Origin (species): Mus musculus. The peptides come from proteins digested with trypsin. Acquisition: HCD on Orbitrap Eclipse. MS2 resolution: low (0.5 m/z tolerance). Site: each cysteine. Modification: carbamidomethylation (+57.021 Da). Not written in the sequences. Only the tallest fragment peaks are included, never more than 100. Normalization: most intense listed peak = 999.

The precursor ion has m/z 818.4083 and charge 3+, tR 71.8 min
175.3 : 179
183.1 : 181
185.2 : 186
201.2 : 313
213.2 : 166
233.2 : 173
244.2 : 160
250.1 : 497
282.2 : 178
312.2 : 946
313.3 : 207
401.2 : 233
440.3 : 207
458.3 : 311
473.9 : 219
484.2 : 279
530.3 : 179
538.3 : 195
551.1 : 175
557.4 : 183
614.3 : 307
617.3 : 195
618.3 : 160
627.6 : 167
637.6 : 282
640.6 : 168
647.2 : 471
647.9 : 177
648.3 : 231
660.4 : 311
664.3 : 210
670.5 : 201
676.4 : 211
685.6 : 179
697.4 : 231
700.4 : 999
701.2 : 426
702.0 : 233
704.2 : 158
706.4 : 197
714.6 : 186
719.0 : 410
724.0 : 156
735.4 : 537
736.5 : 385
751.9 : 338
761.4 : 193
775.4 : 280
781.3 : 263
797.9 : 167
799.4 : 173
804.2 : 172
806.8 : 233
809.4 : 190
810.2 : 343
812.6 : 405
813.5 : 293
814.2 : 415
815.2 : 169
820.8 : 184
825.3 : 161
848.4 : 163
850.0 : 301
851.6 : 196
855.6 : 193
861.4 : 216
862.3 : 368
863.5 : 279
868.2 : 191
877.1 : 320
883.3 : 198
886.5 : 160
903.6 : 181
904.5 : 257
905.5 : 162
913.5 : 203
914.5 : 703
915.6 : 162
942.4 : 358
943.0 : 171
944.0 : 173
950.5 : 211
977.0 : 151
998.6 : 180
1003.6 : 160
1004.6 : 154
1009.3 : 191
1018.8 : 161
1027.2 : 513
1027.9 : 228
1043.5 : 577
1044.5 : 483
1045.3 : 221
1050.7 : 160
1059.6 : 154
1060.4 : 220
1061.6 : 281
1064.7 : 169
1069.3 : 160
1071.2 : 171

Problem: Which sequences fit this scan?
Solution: LSVTGIMGHSVQTVETISEGDHR
Reliability: 0.99
Other possibilities: none

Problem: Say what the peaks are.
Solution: 312.2 [y2], 484.2 [y4], 700.4 [y6], 813.5 [y7], 914.5 [y8], 1043.5 [y9], 942.4 [y17^2], 998.6 [y18^2], 1027.2 [y19^2], 719.0 [y20^3], 751.9 [y21^3], 201.2 [b2], 458.3 [b5], 440.3 [b5-18], 812.6 [parent-18^3], 701.2 [y6+i], 915.6 [y8+i], 1044.5 [y9+i]